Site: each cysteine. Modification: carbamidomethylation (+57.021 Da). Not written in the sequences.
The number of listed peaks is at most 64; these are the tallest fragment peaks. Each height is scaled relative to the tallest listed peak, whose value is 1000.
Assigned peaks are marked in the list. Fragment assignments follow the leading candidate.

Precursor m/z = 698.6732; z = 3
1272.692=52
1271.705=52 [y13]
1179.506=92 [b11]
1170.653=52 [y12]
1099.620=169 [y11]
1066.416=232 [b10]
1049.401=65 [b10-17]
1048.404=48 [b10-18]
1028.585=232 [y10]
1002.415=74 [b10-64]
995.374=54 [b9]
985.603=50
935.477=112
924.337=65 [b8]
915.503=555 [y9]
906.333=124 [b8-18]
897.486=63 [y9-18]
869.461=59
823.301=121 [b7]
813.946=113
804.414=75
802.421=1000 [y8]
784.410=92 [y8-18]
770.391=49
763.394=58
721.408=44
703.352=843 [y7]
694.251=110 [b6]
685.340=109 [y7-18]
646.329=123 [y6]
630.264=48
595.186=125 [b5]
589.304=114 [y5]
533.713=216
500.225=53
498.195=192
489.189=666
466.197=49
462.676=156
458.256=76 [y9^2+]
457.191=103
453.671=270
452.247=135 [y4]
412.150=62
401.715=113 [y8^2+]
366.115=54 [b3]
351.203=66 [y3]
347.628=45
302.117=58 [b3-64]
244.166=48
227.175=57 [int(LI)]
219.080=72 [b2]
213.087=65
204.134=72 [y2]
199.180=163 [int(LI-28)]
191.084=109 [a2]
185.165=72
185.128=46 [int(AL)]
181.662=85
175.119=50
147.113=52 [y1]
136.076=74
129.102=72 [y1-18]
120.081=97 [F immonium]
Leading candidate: M[Oxidation]AM[Oxidation]NDVETAALIVGGHTFGK (confidence 99%)
Calculated monoisotopic mass: 2092.9922 Da
Backbone bonds with an ion: 17 of 19
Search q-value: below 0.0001
Species: Mycobacterium tuberculosis
Measured neutral mass: 2092.998 Da
Order not fixed by the main ion series: M1-A2, N4-D5

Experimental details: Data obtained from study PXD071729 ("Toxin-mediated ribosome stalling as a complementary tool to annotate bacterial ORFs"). The sample analysed here came from Mycobacterium tuberculosis H37Rv. Protein cleavage by trypsin. The mass spectrometer was Orbitrap Eclipse.